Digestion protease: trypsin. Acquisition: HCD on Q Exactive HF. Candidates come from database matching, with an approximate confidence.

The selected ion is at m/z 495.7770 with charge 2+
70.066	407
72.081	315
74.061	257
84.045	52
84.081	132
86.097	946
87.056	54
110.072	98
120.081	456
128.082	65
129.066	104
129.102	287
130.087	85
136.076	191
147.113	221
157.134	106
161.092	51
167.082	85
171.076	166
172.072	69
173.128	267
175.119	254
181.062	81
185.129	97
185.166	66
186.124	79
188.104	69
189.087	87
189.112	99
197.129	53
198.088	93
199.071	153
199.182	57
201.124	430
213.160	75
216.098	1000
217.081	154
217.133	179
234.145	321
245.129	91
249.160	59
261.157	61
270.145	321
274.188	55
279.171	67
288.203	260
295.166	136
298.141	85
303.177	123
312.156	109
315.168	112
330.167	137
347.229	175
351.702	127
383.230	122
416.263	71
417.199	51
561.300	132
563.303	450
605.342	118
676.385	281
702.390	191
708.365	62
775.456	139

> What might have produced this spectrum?
TNVLSELSK [confident]

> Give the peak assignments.
imm V 72.081, a1+ 74.061, imm E-H2O 84.045, imm K-NH3 84.081, imm L/I 86.097, imm N 87.056, y1-H2O+ 129.102, y1-NH3+ 130.087, y1+ 147.113, int. LS-CO 173.128, int. VL-CO 185.166, a2+ 188.104, int. SE-CO 189.087, b2-H2O+ 198.088, b2-NH3+ 199.071, int. LS 201.124, int. VL 213.160, b2+ 216.098, int. SE 217.081, y2+ 234.145, b3-NH3+ 298.141, int. LSE-H2O 312.156, b3+ 315.168, int. LSE 330.167, y3+ 347.229, int. SELS 417.199, y5+ 563.303, y6+ 676.385, y7+ 775.456

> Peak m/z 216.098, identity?
m/z 216.098 is labelled b2+, which refers to the first 2 residues (TN), charge 1+.